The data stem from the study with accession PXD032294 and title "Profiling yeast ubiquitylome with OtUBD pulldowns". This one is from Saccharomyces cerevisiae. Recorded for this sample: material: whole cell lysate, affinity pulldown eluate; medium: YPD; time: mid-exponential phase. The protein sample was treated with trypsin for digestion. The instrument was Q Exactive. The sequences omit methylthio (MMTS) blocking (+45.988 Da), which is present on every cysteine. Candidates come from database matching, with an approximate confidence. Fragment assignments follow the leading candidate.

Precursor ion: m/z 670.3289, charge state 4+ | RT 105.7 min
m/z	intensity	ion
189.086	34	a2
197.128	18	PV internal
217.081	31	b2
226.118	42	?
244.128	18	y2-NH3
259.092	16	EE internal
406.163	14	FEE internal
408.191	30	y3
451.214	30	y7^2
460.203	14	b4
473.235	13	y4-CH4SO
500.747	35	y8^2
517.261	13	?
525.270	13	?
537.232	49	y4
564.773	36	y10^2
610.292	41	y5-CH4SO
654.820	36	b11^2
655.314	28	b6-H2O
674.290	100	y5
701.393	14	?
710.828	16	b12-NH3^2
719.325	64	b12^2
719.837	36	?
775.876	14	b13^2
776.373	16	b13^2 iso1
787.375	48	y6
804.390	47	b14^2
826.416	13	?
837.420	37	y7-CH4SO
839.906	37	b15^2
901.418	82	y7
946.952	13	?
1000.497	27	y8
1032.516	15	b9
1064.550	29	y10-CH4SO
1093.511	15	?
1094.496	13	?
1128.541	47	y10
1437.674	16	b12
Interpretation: TDKDGRPVYFEELGAVNLHEM[+15.9949]NK
Confidence: very high, 99%
Mods: oxidation on M21 | Elemental formula: C116H180N32O39S | Bonds covered: 13 of 22 | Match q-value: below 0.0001 | Organism: Saccharomyces cerevisiae | Neutral mass: 2677.286 Da